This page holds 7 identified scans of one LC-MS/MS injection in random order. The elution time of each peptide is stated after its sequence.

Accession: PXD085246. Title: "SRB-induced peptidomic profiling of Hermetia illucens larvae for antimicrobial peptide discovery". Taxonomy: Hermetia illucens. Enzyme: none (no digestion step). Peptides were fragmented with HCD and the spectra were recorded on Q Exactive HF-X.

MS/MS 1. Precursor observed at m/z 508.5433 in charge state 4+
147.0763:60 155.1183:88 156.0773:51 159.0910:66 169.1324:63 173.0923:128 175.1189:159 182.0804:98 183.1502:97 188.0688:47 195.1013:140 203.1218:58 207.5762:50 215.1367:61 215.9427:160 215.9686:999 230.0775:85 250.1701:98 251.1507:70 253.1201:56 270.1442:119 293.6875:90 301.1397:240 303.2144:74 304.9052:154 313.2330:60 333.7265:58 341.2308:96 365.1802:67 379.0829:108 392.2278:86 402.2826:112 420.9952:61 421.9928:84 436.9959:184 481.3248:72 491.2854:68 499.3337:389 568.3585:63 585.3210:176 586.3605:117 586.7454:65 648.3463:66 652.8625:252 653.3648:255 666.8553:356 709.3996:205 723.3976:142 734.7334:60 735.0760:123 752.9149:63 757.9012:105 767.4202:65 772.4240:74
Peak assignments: y1 at 175.1189, y2 at 303.2144, y3 at 402.2826, y4 at 499.3337, y4 2+ at 250.1701, y5 at 586.3605, y5 2+ at 293.6875, b3 at 341.2308, b10 2+ at 585.3210, b11 2+ at 666.8553, b12 2+ at 723.3976, y4-H2O at 481.3248, y5-H2O at 568.3585, b13-H2O 2+ at 757.9012, a3 at 313.2330
Proposed sequence: RALPPYLRDSYLSPVKR
Estimated probability: 0.99
Next best: none
tR = 39.3 min

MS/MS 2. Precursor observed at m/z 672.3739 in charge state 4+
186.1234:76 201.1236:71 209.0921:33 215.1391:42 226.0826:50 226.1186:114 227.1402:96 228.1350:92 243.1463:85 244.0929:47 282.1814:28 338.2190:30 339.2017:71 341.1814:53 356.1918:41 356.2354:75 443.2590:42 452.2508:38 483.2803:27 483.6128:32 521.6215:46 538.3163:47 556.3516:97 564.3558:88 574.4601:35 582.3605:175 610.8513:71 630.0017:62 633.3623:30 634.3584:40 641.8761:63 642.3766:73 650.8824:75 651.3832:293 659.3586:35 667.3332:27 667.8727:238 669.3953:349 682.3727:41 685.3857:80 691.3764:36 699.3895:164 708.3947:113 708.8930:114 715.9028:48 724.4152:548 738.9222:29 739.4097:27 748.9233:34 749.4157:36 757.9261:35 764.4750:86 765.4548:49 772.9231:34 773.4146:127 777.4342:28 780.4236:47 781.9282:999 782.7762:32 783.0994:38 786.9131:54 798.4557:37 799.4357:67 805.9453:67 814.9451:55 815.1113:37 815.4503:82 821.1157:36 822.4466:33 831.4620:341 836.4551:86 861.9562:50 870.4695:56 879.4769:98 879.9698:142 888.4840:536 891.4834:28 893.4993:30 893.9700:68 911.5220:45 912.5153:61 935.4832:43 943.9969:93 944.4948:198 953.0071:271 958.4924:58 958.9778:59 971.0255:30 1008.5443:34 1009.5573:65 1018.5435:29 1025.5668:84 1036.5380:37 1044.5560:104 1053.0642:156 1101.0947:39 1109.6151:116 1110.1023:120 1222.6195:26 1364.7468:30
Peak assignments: y7 at 879.4769, y10 2+ at 610.8513, y11 2+ at 667.8727, y12 2+ at 724.4152, y12 3+ at 483.2803, y13 2+ at 781.9282, y13 3+ at 521.6215, y14 2+ at 831.4620, y15 2+ at 888.4840, y16 2+ at 953.0071, y17 2+ at 1009.5573, y18 2+ at 1053.0642, y19 2+ at 1109.6151, y20 3+ at 782.7762, b2 at 227.1402, b3 at 341.1814, b5 at 582.3605, b6 at 669.3953, b8 at 911.5220, b9 at 1025.5668, y8-NH3 at 1018.5435, y11-NH3 2+ at 659.3586, y12-NH3 2+ at 715.9028, y13-H2O 2+ at 772.9231, y13-NH3 2+ at 773.4146, y15-NH3 2+ at 879.9698, y16-H2O 2+ at 943.9969, y16-NH3 2+ at 944.4948, y18-NH3 2+ at 1044.5560, y19-NH3 2+ at 1101.0947, b4-NH3 at 452.2508, b5-H2O at 564.3558, b6-H2O at 651.3832, b7-H2O at 764.4750, b7-NH3 at 765.4548, b9-NH3 at 1008.5443, int(GK) at 186.1234, int(LS) at 201.1236, int(EN-H2O) at 226.0826, int(LN) at 228.1350, int(NK) at 243.1463, int(EN) at 244.0929, int(NKLS) at 443.2590, y12 3+ 13C at 483.6128
Proposed sequence: [Acetyl]-ALNKLSIENVDLNGKRVLMRVDF
Estimated probability: 0.99
Next best: none
tR = 68.8 min

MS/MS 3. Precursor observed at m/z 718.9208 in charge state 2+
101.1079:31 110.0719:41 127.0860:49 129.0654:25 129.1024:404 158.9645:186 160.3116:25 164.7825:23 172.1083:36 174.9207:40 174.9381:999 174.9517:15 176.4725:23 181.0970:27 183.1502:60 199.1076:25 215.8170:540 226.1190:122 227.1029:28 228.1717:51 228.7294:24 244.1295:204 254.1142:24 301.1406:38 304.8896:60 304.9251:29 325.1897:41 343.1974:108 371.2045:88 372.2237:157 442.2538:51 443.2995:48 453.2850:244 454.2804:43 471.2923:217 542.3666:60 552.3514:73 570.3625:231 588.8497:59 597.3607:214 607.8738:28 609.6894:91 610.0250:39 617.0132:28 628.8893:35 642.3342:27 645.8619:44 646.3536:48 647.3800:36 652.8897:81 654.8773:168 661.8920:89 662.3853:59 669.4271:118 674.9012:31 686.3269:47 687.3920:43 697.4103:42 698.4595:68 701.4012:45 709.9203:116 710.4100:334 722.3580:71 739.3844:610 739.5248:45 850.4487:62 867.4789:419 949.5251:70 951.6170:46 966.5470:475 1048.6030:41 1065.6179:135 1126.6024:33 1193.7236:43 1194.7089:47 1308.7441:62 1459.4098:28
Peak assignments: y5 at 642.3342, y6 at 739.3844, y7 at 867.4789, y8 at 966.5470, y9 at 1065.6179, y10 at 1193.7236, y10 2+ at 597.3607, y11 at 1308.7441, y11 2+ at 654.8773, b2 at 244.1295, b3 at 372.2237, b4 at 471.2923, b5 at 570.3625, b6 at 698.4595, b8 at 951.6170, b11 2+ at 652.8897, y6-NH3 at 722.3580, y7-NH3 at 850.4487, y8-NH3 at 949.5251, y9-NH3 at 1048.6030, y10-NH3 2+ at 588.8497, y11-H2O 2+ at 645.8619, y11-NH3 2+ at 646.3536, b2-H2O at 226.1190, b2-NH3 at 227.1029, b4-H2O at 453.2850, b5-H2O at 552.3514, a1 at 101.1079, a4 at 443.2995, a5 at 542.3666, precursor-H2O 2+ at 709.9203, precursor-NH3 2+ at 710.4100, int(KV) at 228.1717, int(DKV) at 343.1974
Proposed sequence: KDKVVKPRPQQN
Estimated probability: 0.99
Next best: none
tR = 5.6 min

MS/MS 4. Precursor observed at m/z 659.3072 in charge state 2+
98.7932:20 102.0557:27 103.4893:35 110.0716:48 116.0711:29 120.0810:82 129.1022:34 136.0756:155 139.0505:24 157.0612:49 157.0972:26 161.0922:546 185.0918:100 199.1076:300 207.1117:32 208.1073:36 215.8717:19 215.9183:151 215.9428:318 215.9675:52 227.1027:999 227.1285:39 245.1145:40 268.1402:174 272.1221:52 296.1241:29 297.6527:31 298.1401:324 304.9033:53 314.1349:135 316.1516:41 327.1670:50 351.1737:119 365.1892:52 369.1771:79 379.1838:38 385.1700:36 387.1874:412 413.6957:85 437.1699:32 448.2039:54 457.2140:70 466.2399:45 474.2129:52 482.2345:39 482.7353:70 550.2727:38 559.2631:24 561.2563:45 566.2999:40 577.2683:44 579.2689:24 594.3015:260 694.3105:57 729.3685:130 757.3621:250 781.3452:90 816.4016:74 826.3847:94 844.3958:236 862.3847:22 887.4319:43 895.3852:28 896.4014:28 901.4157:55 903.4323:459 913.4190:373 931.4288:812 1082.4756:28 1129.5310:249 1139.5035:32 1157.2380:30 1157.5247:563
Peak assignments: y2 at 161.0922, y4 at 387.1874, y5 at 474.2129, y6 at 561.2563, b2 at 268.1402, b3 at 365.1892, b4 at 466.2399, b5 at 594.3015, b6 at 757.3621, b6 2+ at 379.1838, b7 at 844.3958, b8 at 931.4288, b10 at 1157.5247, b10 2+ at 579.2689, y3-H2O at 272.1221, y4-H2O at 369.1771, b5-NH3 at 577.2683, b7-H2O at 826.3847, b7-H2O 2+ at 413.6957, b8-H2O at 913.4190, b8-H2O 2+ at 457.2140, b10-H2O at 1139.5035, a6 at 729.3685, a7 at 816.4016, a8 at 903.4323, a10 at 1129.5310, int(SP-CO) at 157.0972, int(SP) at 185.0918, int(PT) at 199.1076, int(PE) at 227.1027, int(SPE-H2O) at 296.1241, int(PEA) at 298.1401, int(SPE) at 314.1349, int(PTQ) at 327.1670, int(SPEA) at 385.1700, imm. E at 102.0557, imm. Y at 136.0756
Proposed sequence: [Gln->pyro-Glu]-QRPTQYSSPEAA
Estimated probability: 0.99
Next best: none
tR = 26.3 min

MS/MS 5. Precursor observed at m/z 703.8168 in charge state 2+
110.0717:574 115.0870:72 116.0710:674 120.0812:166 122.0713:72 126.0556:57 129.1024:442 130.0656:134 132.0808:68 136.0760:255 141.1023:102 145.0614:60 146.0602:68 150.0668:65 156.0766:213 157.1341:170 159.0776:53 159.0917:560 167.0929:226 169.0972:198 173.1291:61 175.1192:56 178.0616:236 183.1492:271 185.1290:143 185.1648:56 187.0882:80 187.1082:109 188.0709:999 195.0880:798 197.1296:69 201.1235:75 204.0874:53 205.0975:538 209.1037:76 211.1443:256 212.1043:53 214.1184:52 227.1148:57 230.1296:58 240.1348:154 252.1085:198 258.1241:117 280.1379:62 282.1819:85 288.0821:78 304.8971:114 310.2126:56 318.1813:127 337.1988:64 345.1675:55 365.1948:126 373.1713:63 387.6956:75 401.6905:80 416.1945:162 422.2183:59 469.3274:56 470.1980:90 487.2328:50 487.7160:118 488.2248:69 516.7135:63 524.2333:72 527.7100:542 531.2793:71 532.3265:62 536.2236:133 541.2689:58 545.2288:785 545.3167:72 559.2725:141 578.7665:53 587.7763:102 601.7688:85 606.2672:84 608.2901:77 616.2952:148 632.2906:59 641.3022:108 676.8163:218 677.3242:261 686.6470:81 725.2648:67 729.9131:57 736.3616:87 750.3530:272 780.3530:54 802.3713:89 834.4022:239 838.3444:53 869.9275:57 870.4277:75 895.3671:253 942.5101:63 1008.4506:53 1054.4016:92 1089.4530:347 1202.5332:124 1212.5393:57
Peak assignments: y1 at 205.0975, y2 at 318.1813, y11 at 1212.5393, b2 at 195.0880, b3 at 252.1085, b4 at 365.1948, b5 at 422.2183, b6 at 559.2725, b6 2+ at 280.1379, b7 at 616.2952, b8 at 802.3713, b8 2+ at 401.6905, b10 2+ at 487.7160, b11 at 1089.4530, b11 2+ at 545.2288, b12 at 1202.5332, b12 2+ at 601.7688, y1-H2O at 187.0882, b6-H2O at 541.2689, b11-H2O 2+ at 536.2236, a2 at 167.0929, a4 at 337.1988, a6 at 531.2793, int(GDD) at 288.0821, imm. H at 110.0717, imm. W at 159.0917
Proposed sequence: GHGLGHGWGDDLW
Estimated probability: 0.99
Next best: none
tR = 53.8 min

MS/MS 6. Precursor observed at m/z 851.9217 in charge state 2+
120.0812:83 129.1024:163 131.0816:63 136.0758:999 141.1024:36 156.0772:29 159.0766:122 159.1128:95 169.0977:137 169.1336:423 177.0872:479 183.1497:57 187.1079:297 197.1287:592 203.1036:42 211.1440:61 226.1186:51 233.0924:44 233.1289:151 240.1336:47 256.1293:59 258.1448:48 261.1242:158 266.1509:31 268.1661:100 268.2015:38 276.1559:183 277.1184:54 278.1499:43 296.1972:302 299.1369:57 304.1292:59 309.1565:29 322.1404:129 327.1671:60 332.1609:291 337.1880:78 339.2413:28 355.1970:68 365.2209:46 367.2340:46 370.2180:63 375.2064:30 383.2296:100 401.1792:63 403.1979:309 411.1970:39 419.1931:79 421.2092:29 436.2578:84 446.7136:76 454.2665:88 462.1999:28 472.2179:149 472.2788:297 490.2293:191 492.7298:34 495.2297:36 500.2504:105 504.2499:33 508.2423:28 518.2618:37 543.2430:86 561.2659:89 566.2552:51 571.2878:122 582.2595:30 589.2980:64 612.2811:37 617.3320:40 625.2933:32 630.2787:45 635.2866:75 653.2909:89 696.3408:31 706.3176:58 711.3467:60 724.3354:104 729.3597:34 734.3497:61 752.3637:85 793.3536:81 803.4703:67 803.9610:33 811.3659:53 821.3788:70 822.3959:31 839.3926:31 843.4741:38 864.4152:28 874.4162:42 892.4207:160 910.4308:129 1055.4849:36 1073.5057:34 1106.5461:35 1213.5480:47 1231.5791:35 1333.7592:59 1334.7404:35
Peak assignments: y2 at 177.0872, b2 at 261.1242, b3 at 332.1609, b4 at 403.1979, b5 at 490.2293, b6 at 589.2980, b7 at 752.3637, b8 at 839.3926, b9 at 910.4308, b11 at 1106.5461, y2-H2O at 159.0766, y3-H2O at 322.1404, b5-H2O at 472.2179, b6-H2O at 571.2878, b7-H2O at 734.3497, b8-H2O at 821.3788, b9-H2O at 892.4207, a2 at 233.1289, int(ASV-H2O) at 240.1336, int(SAP) at 256.1293, int(ASV) at 258.1448, int(APV) at 268.1661, int(PVV) at 296.1972, int(SAPV) at 355.1970, int(APVV) at 367.2340, int(PVVS) at 383.2296, int(YSAP) at 419.1931, int(ASVY) at 421.2092, int(PVVSA) at 454.2665, int(PVVSAY) at 617.3320, imm. Y at 136.0758
Proposed sequence: PYAASVYSAPVVSAYSA
Estimated probability: 0.99
Next best: none
tR = 65.7 min

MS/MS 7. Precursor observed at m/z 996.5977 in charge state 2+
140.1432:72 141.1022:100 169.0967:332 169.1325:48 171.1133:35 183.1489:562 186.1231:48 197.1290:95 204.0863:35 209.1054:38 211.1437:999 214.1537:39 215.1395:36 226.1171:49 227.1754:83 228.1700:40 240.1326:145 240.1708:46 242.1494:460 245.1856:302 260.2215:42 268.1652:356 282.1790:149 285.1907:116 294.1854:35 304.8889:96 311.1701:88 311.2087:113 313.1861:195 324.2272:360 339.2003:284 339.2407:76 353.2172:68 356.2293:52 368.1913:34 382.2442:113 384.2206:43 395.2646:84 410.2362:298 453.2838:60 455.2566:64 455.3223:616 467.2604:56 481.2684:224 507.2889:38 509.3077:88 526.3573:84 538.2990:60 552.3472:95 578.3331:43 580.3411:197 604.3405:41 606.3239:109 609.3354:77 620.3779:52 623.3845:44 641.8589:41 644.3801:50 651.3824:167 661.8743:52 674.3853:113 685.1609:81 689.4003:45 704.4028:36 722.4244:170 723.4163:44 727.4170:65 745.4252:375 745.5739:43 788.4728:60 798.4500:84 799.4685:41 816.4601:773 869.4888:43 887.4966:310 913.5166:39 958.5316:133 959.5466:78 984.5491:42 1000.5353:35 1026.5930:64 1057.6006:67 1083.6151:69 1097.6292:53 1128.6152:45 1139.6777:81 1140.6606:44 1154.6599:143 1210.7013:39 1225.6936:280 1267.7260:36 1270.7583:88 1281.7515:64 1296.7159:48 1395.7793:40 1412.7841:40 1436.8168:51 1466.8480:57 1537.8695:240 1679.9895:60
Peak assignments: y2 at 245.1856, y4 at 455.3223, y5 at 526.3573, y12 at 1270.7583, y17 at 1679.9895, b3 at 242.1494, b4 at 313.1861, b5 at 410.2362, b6 at 481.2684, b7 at 580.3411, b8 at 651.3824, b9 at 722.4244, b15 at 1395.7793, b16 at 1466.8480, b17 at 1537.8695, y2-H2O at 227.1754, b9-H2O at 704.4028, b15-H2O 2+ at 689.4003, a3 at 214.1537, a4 at 285.1907, a5 at 382.2442, a6 at 453.2838, a7 at 552.3472, a8 at 623.3845, int(APA) at 240.1326, int(PAV) at 268.1652, int(IAP) at 282.1790, int(AAAP) at 311.1701, int(PLL) at 324.2272, int(GIAP) at 339.2003, int(PLK) at 339.2407, int(IAPA) at 353.2172, int(APLL) at 395.2646, int(PAVAAP) at 507.2889, int(PLKYTA) at 674.3853
Proposed sequence: AGIAPAVAAPLKYTAAAPLLL
Estimated probability: 0.98
Next best: none
tR = 76.8 min